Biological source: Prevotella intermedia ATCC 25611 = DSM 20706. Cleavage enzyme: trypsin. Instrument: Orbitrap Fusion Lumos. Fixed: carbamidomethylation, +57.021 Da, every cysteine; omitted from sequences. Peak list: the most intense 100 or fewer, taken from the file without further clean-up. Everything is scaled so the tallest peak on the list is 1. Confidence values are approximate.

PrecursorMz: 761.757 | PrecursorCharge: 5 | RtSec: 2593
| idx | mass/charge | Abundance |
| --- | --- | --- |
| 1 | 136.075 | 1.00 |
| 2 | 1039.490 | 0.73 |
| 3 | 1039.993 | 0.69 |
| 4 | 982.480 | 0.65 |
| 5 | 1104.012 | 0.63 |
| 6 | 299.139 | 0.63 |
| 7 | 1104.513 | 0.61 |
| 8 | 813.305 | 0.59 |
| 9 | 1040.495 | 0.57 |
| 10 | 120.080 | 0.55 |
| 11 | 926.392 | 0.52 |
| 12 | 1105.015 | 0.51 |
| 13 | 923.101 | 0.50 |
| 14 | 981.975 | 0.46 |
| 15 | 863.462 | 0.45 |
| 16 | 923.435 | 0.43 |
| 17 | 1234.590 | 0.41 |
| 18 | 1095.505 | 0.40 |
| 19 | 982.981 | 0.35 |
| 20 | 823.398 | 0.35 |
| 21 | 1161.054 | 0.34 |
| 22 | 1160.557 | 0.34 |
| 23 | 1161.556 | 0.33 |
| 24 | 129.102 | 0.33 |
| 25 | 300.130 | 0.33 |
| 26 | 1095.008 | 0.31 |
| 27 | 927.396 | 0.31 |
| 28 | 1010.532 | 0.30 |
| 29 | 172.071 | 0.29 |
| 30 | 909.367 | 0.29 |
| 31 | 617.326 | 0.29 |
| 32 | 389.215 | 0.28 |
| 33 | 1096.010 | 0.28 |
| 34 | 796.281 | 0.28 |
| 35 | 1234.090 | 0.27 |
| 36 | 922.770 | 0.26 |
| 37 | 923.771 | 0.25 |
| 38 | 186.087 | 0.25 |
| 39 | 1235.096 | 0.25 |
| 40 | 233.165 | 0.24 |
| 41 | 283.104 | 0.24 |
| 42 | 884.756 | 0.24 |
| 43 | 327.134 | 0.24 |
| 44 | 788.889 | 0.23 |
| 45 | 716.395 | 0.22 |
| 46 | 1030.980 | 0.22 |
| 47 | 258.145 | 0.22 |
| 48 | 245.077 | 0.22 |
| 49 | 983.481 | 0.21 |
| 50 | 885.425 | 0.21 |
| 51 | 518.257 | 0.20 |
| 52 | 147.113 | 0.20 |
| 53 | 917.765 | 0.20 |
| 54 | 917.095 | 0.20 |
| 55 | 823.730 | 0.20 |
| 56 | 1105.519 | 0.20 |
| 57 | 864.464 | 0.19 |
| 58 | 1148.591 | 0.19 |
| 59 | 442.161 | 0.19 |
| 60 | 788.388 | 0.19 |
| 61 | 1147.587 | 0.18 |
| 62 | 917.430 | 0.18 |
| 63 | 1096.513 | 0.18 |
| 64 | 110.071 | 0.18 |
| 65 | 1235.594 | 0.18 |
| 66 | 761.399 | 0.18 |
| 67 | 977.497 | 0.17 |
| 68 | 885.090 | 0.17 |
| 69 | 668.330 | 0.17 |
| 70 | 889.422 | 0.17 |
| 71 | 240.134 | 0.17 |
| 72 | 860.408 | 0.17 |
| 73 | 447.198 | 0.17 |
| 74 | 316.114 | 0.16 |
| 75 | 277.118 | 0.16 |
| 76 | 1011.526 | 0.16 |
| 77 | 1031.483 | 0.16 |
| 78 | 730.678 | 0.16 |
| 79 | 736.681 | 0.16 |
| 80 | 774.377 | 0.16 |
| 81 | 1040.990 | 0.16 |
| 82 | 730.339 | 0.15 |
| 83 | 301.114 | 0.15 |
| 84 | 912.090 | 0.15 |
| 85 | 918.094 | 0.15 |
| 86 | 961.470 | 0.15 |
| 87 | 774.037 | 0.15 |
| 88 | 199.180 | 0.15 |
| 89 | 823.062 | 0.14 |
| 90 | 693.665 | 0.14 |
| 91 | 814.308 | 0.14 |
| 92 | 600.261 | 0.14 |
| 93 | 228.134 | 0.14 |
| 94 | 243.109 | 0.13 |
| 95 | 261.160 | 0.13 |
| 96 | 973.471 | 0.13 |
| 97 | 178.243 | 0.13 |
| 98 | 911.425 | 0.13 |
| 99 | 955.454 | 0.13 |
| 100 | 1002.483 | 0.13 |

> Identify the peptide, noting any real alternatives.
YYDEAGNLINGQFIEN(deam)GKSDHYQHFFVVENQK
Confidence: 95%

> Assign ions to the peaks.
y1 +K 147.113
y3 +NQ 389.215
y4 +E 518.257
y5 +V 617.326
y6 +V 716.395
y7 +F 863.462
y8 +F 1010.532
y9 +H 1147.587
y12++ +HYQ 788.388
y14++ +SD 889.422
y16++ +GK 981.975
y18++ +EN(deam) 1104.012
y19++ +I 1160.557
y19+++ 774.037
y20++ +F 1234.090
y20+++ 823.062
y22+++ +GQ 884.756
y23+++ +N 922.770
b2 +YY 327.134
b3 +D 442.161
b7 813.305
b8 +L 926.392
y1-H2O 129.102
y2-NH3 258.145
y16-NH3++ 973.471
y17-NH3++ 1030.980
y18-H2O++ 1095.008
b7-NH3 796.281
b8-NH3 909.367
a2 299.139
internal GN 172.071
internal GQ 186.087
internal NL 228.134
internal FI-CO 233.165
internal NQ 243.109
internal DE 245.077
internal FI 261.160
internal NGQ 300.130
internal DEA 316.114
internal NGQF 447.198
imm(H) 110.071
imm(F) 120.080
imm(Y) 136.075
y19+++ isotope 774.377
y12++ isotope 788.889
b7 isotope 814.308
y20+++ isotope 823.398
y20+++ 2nd isotope 823.730
y7 isotope 864.464
y22+++ isotope 885.090
y22+++ 2nd isotope 885.425
y23+++ isotope 923.101
y23+++ 2nd isotope 923.435
y23+++ 3rd isotope 923.771
b8 isotope 927.396
y16++ isotope 982.480
y16++ 2nd isotope 982.981
y16++ 3rd isotope 983.481
y17-NH3++ isotope 1031.483
y18-H2O++ isotope 1095.505
y18-H2O++ 2nd isotope 1096.010
y18-H2O++ 3rd isotope 1096.513
y18++ isotope 1104.513
y18++ 2nd isotope 1105.015
y18++ 3rd isotope 1105.519
y9 isotope 1148.591
y19++ isotope 1161.054
y19++ 2nd isotope 1161.556
y20++ isotope 1234.590
y20++ 2nd isotope 1235.096
y20++ 3rd isotope 1235.594

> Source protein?
Uncharacterized protein (CTI16_00195, A0AAJ3RGZ3), residues 122 to 153 (not unique: other genes encoding it, 3).

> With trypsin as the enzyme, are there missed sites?
Number missed: 1, directly after K18.

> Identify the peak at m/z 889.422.
m/z 889.422 is identified as y14++, representing the last 14 residues (SDHYQHFFVVENQK), charge 2+.